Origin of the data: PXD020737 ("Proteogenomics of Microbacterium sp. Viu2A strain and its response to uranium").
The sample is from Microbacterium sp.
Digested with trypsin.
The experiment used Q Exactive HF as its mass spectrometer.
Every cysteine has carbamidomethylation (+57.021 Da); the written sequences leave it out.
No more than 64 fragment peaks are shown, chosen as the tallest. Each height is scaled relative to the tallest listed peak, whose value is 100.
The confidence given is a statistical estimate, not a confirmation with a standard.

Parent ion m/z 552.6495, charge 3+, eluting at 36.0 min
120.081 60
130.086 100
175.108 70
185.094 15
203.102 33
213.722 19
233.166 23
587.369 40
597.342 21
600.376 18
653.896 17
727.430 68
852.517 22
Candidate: TTFLNNLHKGQVRK
How sure: 90%
PTMs: none
Chemical formula: C73H122N24O20
Monoisotopic mass: 1654.9267 Da
Precursor error: -0.0 ppm
Measured neutral mass: 1654.927 Da
Order not shown by the fragments: N5-L7, H8-K9, G10-K14
Matched peaks: 120.081 = Imm-F, 130.086 = y1-NH3, 175.108 = a2, 185.094 = b2-H2O, 203.102 = b2, 587.369 = y5, 597.342 = y10++, 653.896 = y11++, 727.430 = y12++, 852.517 = y7